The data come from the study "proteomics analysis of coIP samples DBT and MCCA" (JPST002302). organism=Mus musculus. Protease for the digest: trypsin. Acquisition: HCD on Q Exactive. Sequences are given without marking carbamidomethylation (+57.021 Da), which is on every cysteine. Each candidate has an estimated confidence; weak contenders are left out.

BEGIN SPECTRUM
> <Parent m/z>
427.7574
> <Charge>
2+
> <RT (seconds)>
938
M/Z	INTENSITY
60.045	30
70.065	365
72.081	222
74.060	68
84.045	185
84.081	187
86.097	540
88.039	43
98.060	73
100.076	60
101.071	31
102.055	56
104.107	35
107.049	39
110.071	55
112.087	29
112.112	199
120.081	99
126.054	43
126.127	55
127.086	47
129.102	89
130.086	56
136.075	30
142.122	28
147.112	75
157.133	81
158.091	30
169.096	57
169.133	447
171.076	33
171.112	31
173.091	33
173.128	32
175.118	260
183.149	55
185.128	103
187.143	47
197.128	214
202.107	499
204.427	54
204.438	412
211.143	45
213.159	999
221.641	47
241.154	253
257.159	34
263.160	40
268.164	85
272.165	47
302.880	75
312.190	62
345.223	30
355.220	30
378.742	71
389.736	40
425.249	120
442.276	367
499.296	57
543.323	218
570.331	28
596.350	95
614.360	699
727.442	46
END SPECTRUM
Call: (+26.02)-TLATPAVR (fair, 80%)
Precursor neutral mass: 853.500 Da
Peak labels: imm. P = 70.065, imm. V = 72.081, imm. T = 74.060, imm. L/I = 86.097, a1 = 100.076, imm. R-NH3 = 112.087, int(LA-CO) = 157.133, y1-NH3 = 158.091, int(PA) = 169.096, int(AV) = 171.112, int(AT) = 173.091, y1 = 175.118, int(LA) = 185.128, a2 = 213.159, y4++ = 221.641, b2 = 241.154, y2-NH3 = 257.159, y5-H2O++ = 263.160, int(PAV) = 268.164, y5++ = 272.165, b3 = 312.190, y3 = 345.223, y7-H2O++ = 355.220, y4-NH3 = 425.249, y4 = 442.276, y5 = 543.323, y6-H2O = 596.350, y6 = 614.360, y7 = 727.442